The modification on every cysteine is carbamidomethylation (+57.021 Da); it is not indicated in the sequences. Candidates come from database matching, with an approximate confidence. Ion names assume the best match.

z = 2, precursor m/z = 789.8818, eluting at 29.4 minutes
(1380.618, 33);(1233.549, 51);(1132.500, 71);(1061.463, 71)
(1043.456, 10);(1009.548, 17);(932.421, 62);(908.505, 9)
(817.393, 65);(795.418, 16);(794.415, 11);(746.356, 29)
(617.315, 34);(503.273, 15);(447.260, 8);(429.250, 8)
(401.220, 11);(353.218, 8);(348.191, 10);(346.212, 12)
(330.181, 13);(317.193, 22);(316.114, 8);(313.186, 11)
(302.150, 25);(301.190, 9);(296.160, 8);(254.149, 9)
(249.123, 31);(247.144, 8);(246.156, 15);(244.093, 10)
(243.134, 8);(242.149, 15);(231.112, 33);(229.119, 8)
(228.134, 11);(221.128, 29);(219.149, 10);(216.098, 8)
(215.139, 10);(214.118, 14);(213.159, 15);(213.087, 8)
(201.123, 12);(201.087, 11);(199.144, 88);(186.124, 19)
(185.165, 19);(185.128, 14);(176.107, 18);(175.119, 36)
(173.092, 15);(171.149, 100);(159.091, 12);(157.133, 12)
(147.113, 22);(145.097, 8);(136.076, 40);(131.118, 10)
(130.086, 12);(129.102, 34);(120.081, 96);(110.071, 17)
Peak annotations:
  175.119 y1
  246.156 y2
  617.315 y5
  746.356 y6
  817.393 y7
  932.421 y8
  1061.463 y9
  1132.500 y10
  1233.549 y11
  1380.618 y12
  199.144 b2
  346.212 b3
  447.260 b4
  1043.456 y9-H2O
  429.250 b4-H2O
  171.149 a2
  145.097 int TA-CO
  173.092 int TA
  201.087 int AE
  219.149 int VF-CO
  221.128 int FT-CO
  231.112 int FT-H2O
  247.144 int VF
  249.123 int FT
  316.114 int AED
  330.181 int VFT-H2O
  348.191 int VFT
  120.081 imm(F)
  159.091 imm(W)
Putative IDs:
#1 VVFTAEDAEAWNAR [99%]
Precursor error: +1.0 ppm
Explained intensity: 66%
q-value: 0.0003
From protein: Pyruvate, phosphate dikinase (DW914_01945, A0A0M6WVI3)
Location: 410-423
Stretches of unproven order: A10-N12

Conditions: Enzyme: trypsin. Spectra were acquired by HCD fragmentation; the instrument was Q Exactive.